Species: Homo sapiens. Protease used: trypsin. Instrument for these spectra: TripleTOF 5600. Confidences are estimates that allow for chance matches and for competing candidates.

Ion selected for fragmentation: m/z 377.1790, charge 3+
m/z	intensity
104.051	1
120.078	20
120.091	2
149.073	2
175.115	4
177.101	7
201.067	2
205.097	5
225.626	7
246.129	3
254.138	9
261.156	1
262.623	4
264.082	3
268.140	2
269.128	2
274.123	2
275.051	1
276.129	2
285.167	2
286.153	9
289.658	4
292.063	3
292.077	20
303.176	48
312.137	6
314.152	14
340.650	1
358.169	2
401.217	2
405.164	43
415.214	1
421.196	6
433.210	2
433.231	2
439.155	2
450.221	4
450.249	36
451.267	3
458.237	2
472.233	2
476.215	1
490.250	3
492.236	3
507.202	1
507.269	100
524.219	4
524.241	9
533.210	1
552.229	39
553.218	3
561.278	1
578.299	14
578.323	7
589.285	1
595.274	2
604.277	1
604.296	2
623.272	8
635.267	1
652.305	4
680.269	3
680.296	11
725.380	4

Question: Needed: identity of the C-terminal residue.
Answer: R, that is, arginine.

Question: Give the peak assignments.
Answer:
| m/z | ion |
|---|---|
| 303.176 | y2 +QR |
| 450.249 | y3 +F |
| 225.626 | y3 2+ |
| 507.269 | y4 +G |
| 254.138 | y4 2+ |
| 578.299 | y5 +A |
| 289.658 | y5 2+ |
| 725.380 | y6 +F |
| 292.077 | b2 +MC[+57.0215] |
| 405.164 | b3 +L |
| 552.229 | b4 +F |
| 623.272 | b5 +A |
| 680.296 | b6 +G |
| 285.167 | y2-H2O |
| 286.153 | y2-NH3 |
| 490.250 | y4-NH3 |
| 561.278 | y5-NH3 |
| 264.082 | a2 |
| 524.241 | a4 |
| 595.274 | a5 |
| 205.097 | int. GF |
| 246.129 | int. C[+57.0215]L-CO |
| 274.123 | int. C[+57.0215]L |
| 104.051 | Imm-M |
| 120.078 | Imm-F |

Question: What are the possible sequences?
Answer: MC[+57.0215]LFAGFQR (confidence 99%)

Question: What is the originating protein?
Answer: Heterogeneous nuclear ribonucleoprotein U (HNRNPU, Q00839), residues 593 to 601.